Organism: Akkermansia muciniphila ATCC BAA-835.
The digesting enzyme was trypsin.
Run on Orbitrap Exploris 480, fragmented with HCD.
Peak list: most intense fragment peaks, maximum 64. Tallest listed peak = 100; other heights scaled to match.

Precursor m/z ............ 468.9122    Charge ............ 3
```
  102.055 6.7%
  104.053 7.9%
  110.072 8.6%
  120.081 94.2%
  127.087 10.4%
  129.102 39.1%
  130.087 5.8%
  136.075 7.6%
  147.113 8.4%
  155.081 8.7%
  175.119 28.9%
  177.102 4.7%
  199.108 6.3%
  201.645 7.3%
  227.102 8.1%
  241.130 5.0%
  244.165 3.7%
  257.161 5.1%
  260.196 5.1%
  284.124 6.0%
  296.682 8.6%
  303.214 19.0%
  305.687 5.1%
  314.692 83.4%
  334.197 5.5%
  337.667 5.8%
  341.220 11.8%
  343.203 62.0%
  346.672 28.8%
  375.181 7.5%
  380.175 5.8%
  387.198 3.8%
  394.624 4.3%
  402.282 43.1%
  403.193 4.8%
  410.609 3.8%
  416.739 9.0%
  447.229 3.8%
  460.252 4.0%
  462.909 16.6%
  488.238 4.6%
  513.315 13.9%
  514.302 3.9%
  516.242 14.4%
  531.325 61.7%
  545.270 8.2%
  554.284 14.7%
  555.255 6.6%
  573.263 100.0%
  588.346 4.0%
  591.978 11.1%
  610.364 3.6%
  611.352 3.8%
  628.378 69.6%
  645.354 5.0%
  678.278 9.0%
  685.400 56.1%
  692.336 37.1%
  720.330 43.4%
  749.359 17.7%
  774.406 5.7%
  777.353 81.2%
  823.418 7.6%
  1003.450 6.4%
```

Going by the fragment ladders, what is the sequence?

For the precursor at m/z 468.9122 in charge state 3+, the neutral mass is 1403.715 Da.

From the C-terminus, the y series, with water plus one proton (19.018) as its origin:
y1 175.119: +156.101 = R
y2 303.214: +128.095 = K
y3 402.282: +99.068 = V
y4 531.325: +129.043 = E
y5 628.378: +97.053 = P
y6 685.400: +57.022 = G
The last y ion falls 719.32 short of MH+, which corresponds to a stretch of undetermined residues

b series | from N-terminus | start H+ (1.007):
b? 387.198: +386.191 = a stretch of undetermined residues
b? 516.242: +129.044 = E
b? 573.263: +57.021 = G
b? 720.330: +147.067 = F
b? 777.353: +57.023 = G
b? 1003.450: +226.097 = possibly E + P (order not shown)
Gap from the last b ion to MH+ - H2O: 383.26 = a stretch of undetermined residues

Reading, N- to C-terminus: [gap 386.191]EGFGPEVKR (unresolved stretches are given as masses).

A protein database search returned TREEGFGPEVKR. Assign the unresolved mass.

386.191: TRE, 386.191 by calculation
Total: 1403.716 Da calculated, 1403.715 Da from the precursor.

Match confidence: 99%
Peak annotations: 102.055 is E immonium, 120.081 is F immonium, 127.087 is internal GP-CO, 155.081 is internal GP, 175.119 is y1, 199.108 is internal PE-CO, 201.645 is y3 2+, 227.102 is internal PE, 241.130 is b2-NH3, 257.161 is y4-H2O 2+, 284.124 is internal GPE, 303.214 is y2, 305.687 is y5-H2O 2+, 314.692 is y5 2+, 334.197 is y6-H2O 2+, 343.203 is y6 2+, 380.175 is b7-H2O 2+, 387.198 is b3, 402.282 is y3, 416.739 is y7 2+, 462.909 is parent-H2O 3+, 513.315 is y4-H2O, 514.302 is y4-NH3, 516.242 is b4, 531.325 is y4, 545.270 is a5, 555.255 is b5-H2O, 573.263 is b5, 610.364 is y5-H2O, 611.352 is y5-NH3, 628.378 is y5, 685.400 is y6, 692.336 is a6, 720.330 is b6, 749.359 is a7, 777.353 is b7, 1003.450 is b9